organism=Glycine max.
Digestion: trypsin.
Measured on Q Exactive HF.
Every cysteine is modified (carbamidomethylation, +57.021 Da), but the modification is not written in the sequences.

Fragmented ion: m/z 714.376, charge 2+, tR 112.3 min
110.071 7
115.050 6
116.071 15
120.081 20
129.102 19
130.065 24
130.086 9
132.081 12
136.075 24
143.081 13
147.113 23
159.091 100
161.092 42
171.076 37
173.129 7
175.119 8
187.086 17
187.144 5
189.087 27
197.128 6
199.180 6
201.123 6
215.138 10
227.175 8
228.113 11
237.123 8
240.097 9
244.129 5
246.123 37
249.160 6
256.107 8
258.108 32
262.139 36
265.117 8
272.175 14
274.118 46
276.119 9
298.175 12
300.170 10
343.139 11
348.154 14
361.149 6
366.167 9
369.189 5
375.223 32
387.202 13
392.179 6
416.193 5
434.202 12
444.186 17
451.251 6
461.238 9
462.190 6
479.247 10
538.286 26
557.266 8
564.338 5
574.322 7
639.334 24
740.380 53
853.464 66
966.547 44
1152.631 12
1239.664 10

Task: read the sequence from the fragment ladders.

Converting the precursor at m/z 714.376 (2+) to neutral mass gives 1426.737 Da.

From a start of water plus a proton (19.018), the y ions read from the C-terminal end:
y1 147.113: +128.095 = K
y2 262.139: +115.026 = D
y3 375.223: +113.084 = L/I
y4 538.286: +163.063 = Y
y5 639.334: +101.048 = T
y6 740.380: +101.046 = T
y7 853.464: +113.084 = L/I
y8 966.547: +113.083 = L/I
y9 1152.631: +186.084 = W
y10 1239.664: +87.033 = S
From the end of the y ladder to the whole peptide (MH+): 188.08 = maybe G + M, or S + T; order not shown

From a start of one proton (1.007), the b ions read from the N-terminal end:
b2 189.087: +188.080 = maybe G + M, or S + T; order not shown
b3 276.119: +87.032 = S

What the steps support is [188.080 Da]SWLLTTYLDK; they leave the rest open. L stands for leucine or isoleucine, which have the same mass.

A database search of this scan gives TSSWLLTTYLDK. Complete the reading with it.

The gap of 188.080 is TS, calculated 188.080.
Total: 1426.734 Da calculated, 1426.737 Da from the precursor.

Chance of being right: 99%
Fragment ions:
159.091	W immonium
853.464	y7
740.380	y6
274.118	int(SW)
966.547	y8
161.092	a2
246.123	int(SW-CO)
171.076	b2-H2O
262.139	y2
375.223	y3
258.108	b3-H2O
189.087	b2
538.286	y4
639.334	y5
136.075	Y immonium
147.113	y1
129.102	y1-H2O
444.186	b4-H2O
272.175	int(WL-CO)
348.154	int(TTY-H2O)
387.202	int(SWL)
1152.631	y9
343.139	int(SSW-H2O)
479.247	int(LTTY)
215.138	int(LT)
300.170	int(WL)
1239.664	y10
366.167	int(TTY)
130.086	y1-NH3
276.119	b3
227.175	int(LL)
256.107	int(SW-H2O)
237.123	int(TY-CO)
557.266	b5-H2O
265.117	int(TY)
361.149	int(SSW)
197.128	int(LT-H2O)
392.179	int(YLD)
199.180	int(LL-CO)
369.189	int(SWL-H2O)
244.129	y2-H2O
187.144	int(LT-CO)